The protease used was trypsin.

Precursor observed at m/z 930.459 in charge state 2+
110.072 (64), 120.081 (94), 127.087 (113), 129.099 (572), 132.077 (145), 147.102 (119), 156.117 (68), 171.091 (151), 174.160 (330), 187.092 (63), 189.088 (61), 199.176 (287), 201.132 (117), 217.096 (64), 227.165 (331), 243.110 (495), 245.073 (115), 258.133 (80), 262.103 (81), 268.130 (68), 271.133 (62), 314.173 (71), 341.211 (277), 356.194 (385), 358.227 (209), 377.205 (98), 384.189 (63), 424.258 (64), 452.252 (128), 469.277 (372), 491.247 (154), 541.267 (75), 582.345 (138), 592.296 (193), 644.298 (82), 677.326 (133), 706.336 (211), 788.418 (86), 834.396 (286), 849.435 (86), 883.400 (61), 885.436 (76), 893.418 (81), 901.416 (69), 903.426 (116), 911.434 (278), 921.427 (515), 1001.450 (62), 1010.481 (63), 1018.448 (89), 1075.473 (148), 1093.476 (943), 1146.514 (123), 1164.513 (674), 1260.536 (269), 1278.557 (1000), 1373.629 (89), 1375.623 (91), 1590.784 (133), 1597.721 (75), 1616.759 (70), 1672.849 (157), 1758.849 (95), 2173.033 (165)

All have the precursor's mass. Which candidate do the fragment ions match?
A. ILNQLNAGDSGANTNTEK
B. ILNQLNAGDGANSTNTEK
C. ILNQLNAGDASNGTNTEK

A. Matching b and y ions: 10 for A, 8 for B and 8 for C.

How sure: confident, 99%
Interpreted peaks: 243.110 (NQ internal) | 356.194 (LNQ internal) | 377.205 (y3+) | 452.252 (b4-NH3+) | 469.277 (b4+) | 491.247 (y4+) | 592.296 (y5+) | 706.336 (y6+) | 834.396 (y8+) | 903.426 (y9-H2O+) | 921.427 (y9+) | 1018.448 (y10-H2O+) | 1075.473 (y11-H2O+) | 1093.476 (y11+) | 1164.513 (y12+) | 1260.536 (y13-H2O+) | 1278.557 (y13+) | 1373.629 (y14-H2O+)